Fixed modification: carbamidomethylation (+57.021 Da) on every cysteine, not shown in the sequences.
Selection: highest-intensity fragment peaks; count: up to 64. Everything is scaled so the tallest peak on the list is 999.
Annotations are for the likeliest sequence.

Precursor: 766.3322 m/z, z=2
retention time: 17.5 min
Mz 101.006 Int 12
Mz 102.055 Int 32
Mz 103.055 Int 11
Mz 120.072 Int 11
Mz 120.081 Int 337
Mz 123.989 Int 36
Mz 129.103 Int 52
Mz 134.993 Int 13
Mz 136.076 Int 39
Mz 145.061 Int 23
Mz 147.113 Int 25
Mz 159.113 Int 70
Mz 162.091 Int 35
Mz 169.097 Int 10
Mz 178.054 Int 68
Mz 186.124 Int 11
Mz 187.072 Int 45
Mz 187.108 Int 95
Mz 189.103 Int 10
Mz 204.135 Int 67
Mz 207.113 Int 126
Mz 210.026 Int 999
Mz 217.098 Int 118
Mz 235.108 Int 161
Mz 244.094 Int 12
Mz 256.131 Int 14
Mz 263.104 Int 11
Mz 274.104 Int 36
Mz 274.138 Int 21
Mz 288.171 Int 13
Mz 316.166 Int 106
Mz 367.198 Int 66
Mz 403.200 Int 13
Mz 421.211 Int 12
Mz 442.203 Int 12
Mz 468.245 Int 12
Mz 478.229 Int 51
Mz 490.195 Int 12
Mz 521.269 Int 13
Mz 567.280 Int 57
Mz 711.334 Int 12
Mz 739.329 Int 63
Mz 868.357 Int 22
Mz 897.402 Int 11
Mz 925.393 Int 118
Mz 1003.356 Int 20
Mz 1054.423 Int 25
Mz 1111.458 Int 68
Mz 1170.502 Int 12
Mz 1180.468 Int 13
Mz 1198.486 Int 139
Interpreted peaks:
* 147.113 = y1 +K
* 204.135 = y2 +G
* 367.198 = y3 +Y
* 567.280 = y5 +AT(fo)
* 739.329 = y7 +GD
* 868.357 = y8 +E
* 925.393 = y9 +G
* 1054.423 = y10 +E
* 1111.458 = y11 +G
* 1198.486 = y12 +S
* 235.108 = b2 +FS
* 421.211 = b4 +VS
* 478.229 = b5 +G
* 129.103 = y1-H2O
* 186.124 = y2-H2O
* 187.108 = y2-NH3
* 1180.468 = y12-H2O
* 217.098 = b2-H2O
* 316.166 = b3-H2O
* 403.200 = b4-H2O
* 207.113 = a2
* 145.061 = internal-SG
* 187.072 = internal-GE
* 244.094 = internal-GEG
* 256.131 = internal-SVS-H2O
* 274.104 = internal-SGE
* 274.138 = internal-SVS
* 102.055 = imm. E
* 120.081 = imm. F
* 136.076 = imm. Y
Candidate sequences:
* FSVSGEGEGDAT(fo)YGK, fair, 65%
Observed mass: 1530.650 Da

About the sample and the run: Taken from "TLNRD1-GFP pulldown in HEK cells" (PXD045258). The sample was prepared from Homo sapiens. Digested with trypsin. Fragment spectra were generated by HCD and measured on Orbitrap Fusion Lumos.